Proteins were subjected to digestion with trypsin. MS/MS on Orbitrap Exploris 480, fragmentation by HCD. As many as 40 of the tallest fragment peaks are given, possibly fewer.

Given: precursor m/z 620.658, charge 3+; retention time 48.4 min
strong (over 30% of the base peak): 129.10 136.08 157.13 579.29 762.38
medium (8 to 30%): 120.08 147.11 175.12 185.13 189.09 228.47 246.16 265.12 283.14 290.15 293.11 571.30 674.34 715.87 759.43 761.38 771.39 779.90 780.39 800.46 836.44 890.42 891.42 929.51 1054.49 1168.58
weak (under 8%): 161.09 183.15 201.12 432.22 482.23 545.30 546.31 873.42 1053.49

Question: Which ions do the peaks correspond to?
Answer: 175.12 -> y1; 482.23 -> y4; 579.29 -> y5; 290.15 -> y5 2+; 715.87 -> y13 2+; 779.90 -> y14 2+; 836.44 -> y15 2+; 189.09 -> b2; 1168.58 -> b11; 771.39 -> b14 2+; 762.38 -> b14-H2O 2+; 161.09 -> a2; 201.12 -> internal SL; 136.08 -> immonium Y

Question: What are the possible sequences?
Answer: TSLQGEREPGLLPYGSR
Estimated confidence: firm
Likely co-fragmented peptide: ALYESELADAR (2+, m/z 619.31): 185.13 -> b2; 246.16 -> y2; 432.22 -> y4; 545.30 -> y5; 674.34 -> y6; 761.38 -> y7; 890.42 -> y8